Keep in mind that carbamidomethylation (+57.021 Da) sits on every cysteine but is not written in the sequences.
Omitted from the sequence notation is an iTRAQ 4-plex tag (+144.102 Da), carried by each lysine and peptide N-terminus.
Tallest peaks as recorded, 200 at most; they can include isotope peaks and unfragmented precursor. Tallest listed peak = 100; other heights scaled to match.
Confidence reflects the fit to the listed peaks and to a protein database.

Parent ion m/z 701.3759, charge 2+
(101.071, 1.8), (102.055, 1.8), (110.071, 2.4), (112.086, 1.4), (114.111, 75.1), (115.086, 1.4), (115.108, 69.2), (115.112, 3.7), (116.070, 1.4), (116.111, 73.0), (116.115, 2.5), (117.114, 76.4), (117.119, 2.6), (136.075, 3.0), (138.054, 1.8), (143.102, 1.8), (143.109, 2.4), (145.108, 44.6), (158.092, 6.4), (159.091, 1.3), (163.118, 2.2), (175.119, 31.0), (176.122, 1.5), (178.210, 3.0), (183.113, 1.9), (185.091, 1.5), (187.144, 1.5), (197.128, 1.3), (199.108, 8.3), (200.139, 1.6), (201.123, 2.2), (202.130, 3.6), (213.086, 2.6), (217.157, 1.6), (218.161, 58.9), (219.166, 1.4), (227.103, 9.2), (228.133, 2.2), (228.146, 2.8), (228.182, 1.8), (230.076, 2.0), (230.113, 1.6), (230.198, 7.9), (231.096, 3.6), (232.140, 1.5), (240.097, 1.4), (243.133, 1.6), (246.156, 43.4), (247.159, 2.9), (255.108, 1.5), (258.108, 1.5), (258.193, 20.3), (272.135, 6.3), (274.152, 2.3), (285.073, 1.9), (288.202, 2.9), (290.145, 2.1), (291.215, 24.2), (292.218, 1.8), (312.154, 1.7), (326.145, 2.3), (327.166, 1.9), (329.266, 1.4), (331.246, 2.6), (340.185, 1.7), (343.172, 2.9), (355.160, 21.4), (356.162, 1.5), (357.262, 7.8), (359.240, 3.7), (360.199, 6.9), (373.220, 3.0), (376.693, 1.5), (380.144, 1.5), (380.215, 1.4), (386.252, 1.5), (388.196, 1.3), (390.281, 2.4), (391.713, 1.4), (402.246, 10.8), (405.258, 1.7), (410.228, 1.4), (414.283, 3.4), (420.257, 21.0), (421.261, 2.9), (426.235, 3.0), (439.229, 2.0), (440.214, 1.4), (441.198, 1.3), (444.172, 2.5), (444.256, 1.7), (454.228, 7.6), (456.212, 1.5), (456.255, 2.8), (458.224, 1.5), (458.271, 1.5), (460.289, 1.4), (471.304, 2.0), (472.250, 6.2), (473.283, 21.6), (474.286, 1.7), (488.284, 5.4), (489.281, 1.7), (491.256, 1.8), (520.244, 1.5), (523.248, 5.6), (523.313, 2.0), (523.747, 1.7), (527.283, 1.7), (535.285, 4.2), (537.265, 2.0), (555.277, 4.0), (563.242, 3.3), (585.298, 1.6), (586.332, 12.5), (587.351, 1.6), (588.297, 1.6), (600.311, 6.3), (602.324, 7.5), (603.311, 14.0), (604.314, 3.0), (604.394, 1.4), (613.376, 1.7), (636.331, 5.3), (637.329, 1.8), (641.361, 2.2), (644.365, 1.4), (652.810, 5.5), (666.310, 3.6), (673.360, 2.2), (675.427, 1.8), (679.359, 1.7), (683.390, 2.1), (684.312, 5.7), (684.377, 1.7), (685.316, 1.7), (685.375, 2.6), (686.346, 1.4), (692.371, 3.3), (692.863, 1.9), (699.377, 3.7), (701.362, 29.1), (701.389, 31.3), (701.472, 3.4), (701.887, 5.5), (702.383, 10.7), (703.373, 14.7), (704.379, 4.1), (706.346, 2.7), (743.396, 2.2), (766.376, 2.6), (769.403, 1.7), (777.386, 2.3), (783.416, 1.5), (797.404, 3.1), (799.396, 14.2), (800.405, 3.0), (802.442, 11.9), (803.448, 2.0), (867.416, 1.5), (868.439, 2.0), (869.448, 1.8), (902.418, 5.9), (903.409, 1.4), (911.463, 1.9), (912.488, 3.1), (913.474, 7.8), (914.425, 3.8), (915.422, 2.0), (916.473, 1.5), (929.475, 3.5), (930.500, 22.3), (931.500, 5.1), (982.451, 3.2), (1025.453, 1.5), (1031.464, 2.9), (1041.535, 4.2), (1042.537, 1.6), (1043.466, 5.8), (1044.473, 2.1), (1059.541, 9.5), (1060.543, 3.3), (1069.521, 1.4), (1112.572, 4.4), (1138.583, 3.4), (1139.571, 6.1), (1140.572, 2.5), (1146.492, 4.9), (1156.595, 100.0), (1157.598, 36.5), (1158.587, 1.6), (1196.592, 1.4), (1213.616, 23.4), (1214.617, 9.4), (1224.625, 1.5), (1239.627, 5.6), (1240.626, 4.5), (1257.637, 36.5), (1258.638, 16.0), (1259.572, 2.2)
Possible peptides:
#1 TPEQVTEIANR [0.99]
Mods: only the fixed ones
Molecular formula: C56[13C]3H100N17[15N]O21
Monoisotopic mass: 1400.7381 Da
Explained intensity: 61%
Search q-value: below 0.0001
Source protein: Mitochondrial import inner membrane translocase subunit TIM50 (Timm50, Q9D880)
Position in protein: 33-43
Organism: Mus musculus
Order not shown by the fragments: A9-N10
Ion assignments: Q immonium = 101.07; E immonium = 102.06; R-17 immonium = 112.09; reporter ion = 114.11; reporter ion = 115.11; reporter ion = 115.11; reporter ion = 116.11; reporter ion = 116.12; reporter ion = 117.11; reporter ion = 117.12; tag ion = 145.11; y1-17 = 158.09; y1 = 175.12; y1 M+1 = 176.12; int(VT-18) = 183.11; int(PE-28) = 199.11; int(QV-28) = 200.14; int(VT) = 201.12; int(TE-18) = 213.09; a1 = 218.16; a1 M+1 = 219.17; int(PE) = 227.10; int(QV) = 228.13; int(EQ-28) = 230.11; int(TE) = 231.10; int(EQ-18) = 240.10; int(EI) = 243.13; b1 = 246.16; b1 M+1 = 247.16; int(EQ) = 258.11; y2-17 = 272.14; y3-17 = 343.17; int(PEQ) = 355.16; int(PEQ) M+1 = 356.16; y3 = 360.20; a3 = 444.26; int(PEQV) = 454.23; y4-17 = 456.26; int(EQVT) = 458.22; b3 = 472.25; y4 = 473.28; y4 M+1 = 474.29; int(PEQVT) = 555.28; y5-17 = 585.30; b4 = 600.31; y5 = 602.32; y6-17 = 686.35; prec-18^2 = 692.37; prec-17^2 = 692.86; b5 = 699.38; y6 = 703.37; y6 M+1 = 704.38; y7 = 802.44; y7 M+1 = 803.45; b7-18 = 911.46; y8-18 = 912.49; y8-17 = 913.47; b7 = 929.48; y8 = 930.50; y8 M+1 = 931.50; y9-18 = 1041.54; y9-18 M+1 = 1042.54; y9 = 1059.54; y9 M+1 = 1060.54; y10-18 = 1138.58; y10-17 = 1139.57; y10-17 M+1 = 1140.57; y10 = 1156.60; y10 M+1 = 1157.60

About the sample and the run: Sample source (organism): Mus musculus. Recorded for this sample: material: sperm; itraq mix: Cmtm4 knockout and wild type. Digestion of the proteins employed trypsin. The mass spectrometer was Q Exactive.